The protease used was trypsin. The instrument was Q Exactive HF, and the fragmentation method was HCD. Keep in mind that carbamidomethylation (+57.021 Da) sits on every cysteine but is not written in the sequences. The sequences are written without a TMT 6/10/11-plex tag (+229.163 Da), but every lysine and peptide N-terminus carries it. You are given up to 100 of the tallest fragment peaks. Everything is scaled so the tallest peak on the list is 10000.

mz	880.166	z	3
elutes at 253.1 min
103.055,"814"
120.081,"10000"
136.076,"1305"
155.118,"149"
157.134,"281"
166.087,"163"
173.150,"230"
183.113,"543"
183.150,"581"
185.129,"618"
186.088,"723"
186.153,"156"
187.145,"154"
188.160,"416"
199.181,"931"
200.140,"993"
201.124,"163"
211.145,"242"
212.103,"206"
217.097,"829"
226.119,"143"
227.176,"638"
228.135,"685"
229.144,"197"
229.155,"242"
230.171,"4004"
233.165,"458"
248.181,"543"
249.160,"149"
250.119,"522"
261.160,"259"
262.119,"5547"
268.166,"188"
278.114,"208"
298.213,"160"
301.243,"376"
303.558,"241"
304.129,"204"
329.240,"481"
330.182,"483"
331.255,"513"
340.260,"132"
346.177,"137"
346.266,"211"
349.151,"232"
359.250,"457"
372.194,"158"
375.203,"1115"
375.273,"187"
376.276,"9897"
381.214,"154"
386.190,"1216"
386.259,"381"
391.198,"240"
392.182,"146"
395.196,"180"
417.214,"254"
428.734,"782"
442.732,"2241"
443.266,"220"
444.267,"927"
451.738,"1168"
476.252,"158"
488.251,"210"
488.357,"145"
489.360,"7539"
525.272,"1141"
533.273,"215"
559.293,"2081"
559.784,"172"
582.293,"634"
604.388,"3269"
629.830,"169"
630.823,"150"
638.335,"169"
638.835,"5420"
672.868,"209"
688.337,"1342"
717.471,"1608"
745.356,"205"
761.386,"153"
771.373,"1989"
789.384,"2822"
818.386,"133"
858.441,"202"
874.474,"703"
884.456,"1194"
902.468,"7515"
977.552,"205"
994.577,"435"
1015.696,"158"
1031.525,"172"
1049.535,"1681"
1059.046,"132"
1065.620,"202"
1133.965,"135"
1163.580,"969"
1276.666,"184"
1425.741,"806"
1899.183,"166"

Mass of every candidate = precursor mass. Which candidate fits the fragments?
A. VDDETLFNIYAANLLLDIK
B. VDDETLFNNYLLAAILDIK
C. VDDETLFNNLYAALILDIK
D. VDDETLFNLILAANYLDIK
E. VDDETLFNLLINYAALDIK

D, i.e. VDDETLFNLILAANYLDIK.

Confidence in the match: secure
Marked peaks: 376.276 (y1+), 489.360 (y2+), 604.388 (y3+), 717.471 (y4+), 994.577 (y6+), 1065.620 (y7+), 329.240 (b1+), 444.267 (b2+), 559.293 (b3+), 688.337 (b4+), 789.384 (b5+), 902.468 (b6+), 1049.535 (b7+), 1163.580 (b8+), 1276.666 (b9+), 359.250 (y1-NH3+), 977.552 (y6-NH3+), 771.373 (b5-H2O+), 884.456 (b6-H2O+), 1031.525 (b7-H2O+), 301.243 (a1+), 761.386 (a5+), 874.474 (a6+), 157.134 (internal LA-CO), 185.129 (internal LA), 186.088 (internal AN), 199.181 (internal LI-CO), 200.140 (internal NL-CO), 227.176 (internal LI), 228.135 (internal NL), 233.165 (internal LF-CO), 250.119 (internal NY-CO), 261.160 (internal LF), 262.119 (internal FN), 278.114 (internal NY), 298.213 (internal ILA), 340.260 (internal LIL), 349.151 (internal ANY), 375.203 (internal LFN), 391.198 (internal NYL), 392.182 (internal YLD), 476.252 (internal TLFN), 120.081 (F immonium), 136.076 (Y immonium), 230.171 (cleaved tag)